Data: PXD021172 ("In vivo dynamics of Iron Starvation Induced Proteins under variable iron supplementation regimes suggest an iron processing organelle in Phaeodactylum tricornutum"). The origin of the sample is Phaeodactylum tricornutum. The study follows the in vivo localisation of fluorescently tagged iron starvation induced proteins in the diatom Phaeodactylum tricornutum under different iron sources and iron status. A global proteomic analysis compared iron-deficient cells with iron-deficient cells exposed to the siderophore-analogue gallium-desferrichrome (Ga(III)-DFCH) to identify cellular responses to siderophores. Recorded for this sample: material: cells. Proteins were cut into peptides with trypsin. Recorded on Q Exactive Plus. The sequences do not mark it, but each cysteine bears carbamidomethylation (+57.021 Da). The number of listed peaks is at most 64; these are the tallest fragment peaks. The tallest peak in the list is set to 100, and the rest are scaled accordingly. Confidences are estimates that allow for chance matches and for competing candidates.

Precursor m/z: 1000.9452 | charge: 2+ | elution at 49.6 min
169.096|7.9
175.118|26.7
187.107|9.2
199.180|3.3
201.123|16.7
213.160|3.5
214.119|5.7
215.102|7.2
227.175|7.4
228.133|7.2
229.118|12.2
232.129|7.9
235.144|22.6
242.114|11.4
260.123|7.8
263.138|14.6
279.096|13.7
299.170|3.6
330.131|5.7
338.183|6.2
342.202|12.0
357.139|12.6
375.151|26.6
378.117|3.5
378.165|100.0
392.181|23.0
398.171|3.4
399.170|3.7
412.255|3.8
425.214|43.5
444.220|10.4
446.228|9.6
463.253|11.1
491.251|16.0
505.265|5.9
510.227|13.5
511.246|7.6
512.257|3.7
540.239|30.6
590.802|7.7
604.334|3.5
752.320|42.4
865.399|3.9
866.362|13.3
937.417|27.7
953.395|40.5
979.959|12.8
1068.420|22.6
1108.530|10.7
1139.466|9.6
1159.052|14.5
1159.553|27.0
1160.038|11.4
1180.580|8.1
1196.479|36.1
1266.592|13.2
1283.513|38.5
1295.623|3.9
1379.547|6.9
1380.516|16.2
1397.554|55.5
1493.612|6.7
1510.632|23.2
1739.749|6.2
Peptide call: VYDLLNSGADSNPDDSYR [0.99]
Error: -0.0 ppm; Intensity explained: 69%; Source protein: Peroxidase domain-containing protein (PHATRDRAFT_bd1645, B7S401); Protein positions: 98-115; Precursor neutral mass: 1999.876 Da; Order taken from the database: V1-Y2, P13-D14
Labelled peaks:
- y1+, 175.12
- int. LL-CO, 199.18
- int. DL-CO, 201.12
- int. LL, 227.18
- int. LN, 228.13
- int. DL, 229.12
- a2+, 235.14
- b2+, 263.14
- int. YD, 279.10
- y2+, 338.18
- int. DLL, 342.20
- b3+, 378.17
- int. YDL, 392.18
- y3+, 425.21
- a4+, 463.25
- b4+, 491.25
- int. YDLL, 505.27
- y4+, 540.24
- b5+, 604.33
- y6+, 752.32
- y7+, 866.36
- y8+, 953.40
- y9+, 1068.42
- y10+, 1139.47
- y11+, 1196.48
- y12+, 1283.51
- y13-H2O+, 1379.55
- y13-NH3+, 1380.52
- y13+, 1397.55
- y14-NH3+, 1493.61
- y14+, 1510.63